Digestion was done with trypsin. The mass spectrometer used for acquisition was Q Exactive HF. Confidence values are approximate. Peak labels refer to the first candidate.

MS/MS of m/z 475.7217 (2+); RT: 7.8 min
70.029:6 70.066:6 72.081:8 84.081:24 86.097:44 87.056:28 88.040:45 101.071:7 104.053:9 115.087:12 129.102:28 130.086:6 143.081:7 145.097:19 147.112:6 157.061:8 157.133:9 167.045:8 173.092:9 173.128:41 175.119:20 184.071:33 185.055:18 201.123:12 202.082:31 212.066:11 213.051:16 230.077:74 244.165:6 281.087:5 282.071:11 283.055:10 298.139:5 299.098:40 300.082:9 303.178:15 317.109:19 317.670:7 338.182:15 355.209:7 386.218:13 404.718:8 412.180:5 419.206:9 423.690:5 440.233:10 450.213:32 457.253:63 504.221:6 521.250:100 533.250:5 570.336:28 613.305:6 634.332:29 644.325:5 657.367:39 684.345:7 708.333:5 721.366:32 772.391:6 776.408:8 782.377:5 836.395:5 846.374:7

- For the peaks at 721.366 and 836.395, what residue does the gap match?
  The observed gap, 115.029, agrees with the residue mass of aspartate (D), 115.027.

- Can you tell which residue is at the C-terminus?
  Arginine, i.e. R.

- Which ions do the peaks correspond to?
  86.097 [Imm-L/I], 87.056 [a(1)], 88.040 [Imm-D], 101.071 [Imm-Q], 104.053 [Imm-M], 173.128 [int(SL-CO)], 175.119 [y(1)], 201.123 [int(SL)], 202.082 [a(2)], 212.066 [b(2)-H2O], 213.051 [b(2)-NH3], 230.077 [b(2)], 299.098 [b(3)-H2O], 300.082 [b(3)-NH3], 303.178 [y(2)], 317.109 [b(3)], 317.670 [y(5)++], 386.218 [y(3)-CH4SO], 412.180 [b(4)-H2O], 450.213 [y(3)], 457.253 [y(4)-CH4SO], 504.221 [y(4)-NH3], 521.250 [y(4)], 570.336 [y(5)-CH4SO], 634.332 [y(5)], 657.367 [y(6)-CH4SO], 721.366 [y(6)], 772.391 [y(7)-CH4SO], 836.395 [y(7)]

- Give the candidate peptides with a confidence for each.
  NDSLAM[+15.9949]QR (prob. 99%)

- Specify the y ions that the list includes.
  y1, y2, y3, y4, y5, y6 and y7.

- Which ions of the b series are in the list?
  b2 and b3.

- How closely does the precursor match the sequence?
  The calculated m/z comes out at 475.7216, for an error of +0.1 ppm.

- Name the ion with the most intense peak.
  m/z 521.250 is due to y(4), that is, the last 4 residues (AMQR), charge 1+.